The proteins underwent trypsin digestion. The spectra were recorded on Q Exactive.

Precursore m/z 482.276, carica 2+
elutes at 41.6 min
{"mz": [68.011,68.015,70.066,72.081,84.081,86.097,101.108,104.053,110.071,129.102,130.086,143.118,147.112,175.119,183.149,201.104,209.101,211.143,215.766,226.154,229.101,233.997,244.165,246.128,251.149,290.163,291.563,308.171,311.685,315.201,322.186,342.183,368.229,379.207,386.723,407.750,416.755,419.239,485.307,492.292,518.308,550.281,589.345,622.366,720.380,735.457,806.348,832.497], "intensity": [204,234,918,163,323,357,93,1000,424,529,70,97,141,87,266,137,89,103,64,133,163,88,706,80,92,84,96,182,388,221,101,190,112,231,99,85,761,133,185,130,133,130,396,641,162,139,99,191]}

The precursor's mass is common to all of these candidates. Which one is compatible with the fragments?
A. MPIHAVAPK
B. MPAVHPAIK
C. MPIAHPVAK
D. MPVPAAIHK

Choose A, MPIHAVAPK.

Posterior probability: 99%
Matched peaks:
104.053 → immonium M
70.066 → immonium P
416.755 → y8^2
244.165 → y2
622.366 → y6
129.102 → y1-H2O
110.071 → immonium H
589.345 → int PIHAVA
311.685 → y6^2
86.097 → immonium L/I
84.081 → immonium K-NH3
183.149 → int PI-CO
379.207 → int HAVA
315.201 → y3
832.497 → y8
342.183 → b3
485.307 → y5
308.171 → int HAV
229.101 → b2
72.081 → immonium V
720.380 → b7
147.112 → y1
735.457 → y7
201.104 → a2
518.308 → int PIHAV
226.154 → y2-H2O
419.239 → int PIHA
550.281 → b5
368.229 → y7^2
211.143 → int PI
322.186 → int IHA
101.108 → immonium K
251.149 → int IH
209.101 → int HA
130.086 → y1-NH3